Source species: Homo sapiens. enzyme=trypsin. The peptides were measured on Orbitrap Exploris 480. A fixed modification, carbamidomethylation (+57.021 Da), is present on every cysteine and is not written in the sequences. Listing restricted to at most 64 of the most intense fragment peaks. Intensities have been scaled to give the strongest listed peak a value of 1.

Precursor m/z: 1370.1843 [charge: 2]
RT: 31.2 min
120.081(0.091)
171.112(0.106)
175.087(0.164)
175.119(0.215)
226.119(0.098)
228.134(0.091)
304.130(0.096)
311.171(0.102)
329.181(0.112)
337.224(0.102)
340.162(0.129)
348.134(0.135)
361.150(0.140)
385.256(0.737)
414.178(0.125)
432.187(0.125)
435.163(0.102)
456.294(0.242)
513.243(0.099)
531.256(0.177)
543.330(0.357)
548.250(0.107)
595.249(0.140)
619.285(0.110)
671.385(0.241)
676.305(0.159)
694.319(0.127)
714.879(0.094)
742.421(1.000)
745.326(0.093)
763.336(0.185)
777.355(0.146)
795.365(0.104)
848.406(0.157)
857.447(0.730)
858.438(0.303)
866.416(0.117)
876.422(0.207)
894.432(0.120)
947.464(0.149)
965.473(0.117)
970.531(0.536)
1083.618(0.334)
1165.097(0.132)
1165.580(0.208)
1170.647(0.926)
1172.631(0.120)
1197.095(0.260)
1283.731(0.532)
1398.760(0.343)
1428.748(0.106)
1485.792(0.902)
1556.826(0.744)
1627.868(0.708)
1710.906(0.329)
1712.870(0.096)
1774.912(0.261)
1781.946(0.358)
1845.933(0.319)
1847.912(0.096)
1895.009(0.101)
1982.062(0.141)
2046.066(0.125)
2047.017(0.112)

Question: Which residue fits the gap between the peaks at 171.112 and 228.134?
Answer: The gap equals 57.022 and corresponds to glycine (G), which has a residue mass of 57.021.

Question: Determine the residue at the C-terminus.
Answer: R = arginine.

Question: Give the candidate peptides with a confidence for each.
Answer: VAGTW[Oxidation]YSLAM[Oxidation]AASDISLLDAQSAPLR (prob. 0.90)

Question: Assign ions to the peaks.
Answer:
171.112,b(2)
175.119,y(1)
228.134,b(3)
304.130,int. TW[Oxidation]
311.171,b(4)-H2O
329.181,b(4)
361.150,int. GTW[Oxidation]
385.256,y(3)
432.187,int. AGTW[Oxidation]
456.294,y(4)
513.243,b(5)-H2O
531.256,b(5)
543.330,y(5)
671.385,y(6)
676.305,b(6)-H2O
694.319,b(6)
742.421,y(7)
763.336,b(7)-H2O
857.447,y(8)
876.422,b(8)-H2O
894.432,b(8)
947.464,b(9)-H2O
965.473,b(9)
970.531,y(9)
1083.618,y(10)
1170.647,y(11)
1197.095,y(22)-H2O²⁺
1283.731,y(12)
1398.760,y(13)
1485.792,y(14)
1556.826,y(15)
1627.868,y(16)
1710.906,y(17)-CH4SO
1774.912,y(17)
1781.946,y(18)-CH4SO
1845.933,y(18)
1982.062,y(20)-CH4SO
2046.066,y(20)

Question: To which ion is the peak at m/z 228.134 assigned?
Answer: Ion: b(3). m/z: 228.134. Corresponds to the first 3 residues (VAG), charge 1+.

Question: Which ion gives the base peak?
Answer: The identity of the m/z 742.421 peak is y(7): the last 7 residues (AQSAPLR), charge 1+.

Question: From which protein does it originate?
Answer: Beta-lactoglobulin (LGB, P02754, Bos taurus), residues 31 to 56.

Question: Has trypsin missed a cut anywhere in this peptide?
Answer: None were missed.